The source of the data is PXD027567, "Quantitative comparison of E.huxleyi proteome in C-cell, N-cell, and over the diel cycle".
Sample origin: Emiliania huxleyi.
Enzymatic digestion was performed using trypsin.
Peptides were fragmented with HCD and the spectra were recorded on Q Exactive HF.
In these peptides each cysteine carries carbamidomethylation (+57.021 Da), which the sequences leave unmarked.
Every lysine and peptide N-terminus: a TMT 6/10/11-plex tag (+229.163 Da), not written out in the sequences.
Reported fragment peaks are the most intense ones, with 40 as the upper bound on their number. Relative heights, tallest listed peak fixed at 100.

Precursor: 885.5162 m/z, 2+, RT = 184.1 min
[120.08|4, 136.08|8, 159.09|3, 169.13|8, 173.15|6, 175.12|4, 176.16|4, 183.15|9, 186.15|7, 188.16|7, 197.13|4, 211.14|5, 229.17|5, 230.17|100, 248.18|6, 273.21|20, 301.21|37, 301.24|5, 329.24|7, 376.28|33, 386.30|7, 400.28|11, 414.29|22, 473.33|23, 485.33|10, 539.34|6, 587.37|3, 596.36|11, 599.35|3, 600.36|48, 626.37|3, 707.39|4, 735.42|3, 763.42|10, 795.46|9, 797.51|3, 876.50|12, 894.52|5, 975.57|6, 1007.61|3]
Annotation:
mz,ion
136.08,Imm-Y
230.17,tag ion
273.21,a1
301.21,b1
376.28,y1
386.30,a2
414.29,b2
485.33,b3
539.34,y2
596.36,y3
600.36,b4
707.39,y4-NH3
735.42,a5
763.42,b5
795.46,y5
876.50,b6
894.52,y6
975.57,b7
1007.61,y7
Candidate sequences: {"ALADYLVAQGYK": "secure"}
Formula: C77[13C]8H134N16[15N]2O22
Monoisotopic mass: 1769.0129 Da
Share of listed intensity explained: 73%
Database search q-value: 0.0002
Taxon: Emiliania huxleyi
Measured neutral mass: 1769.018 Da
Residues the ladder does not order: A8-Q9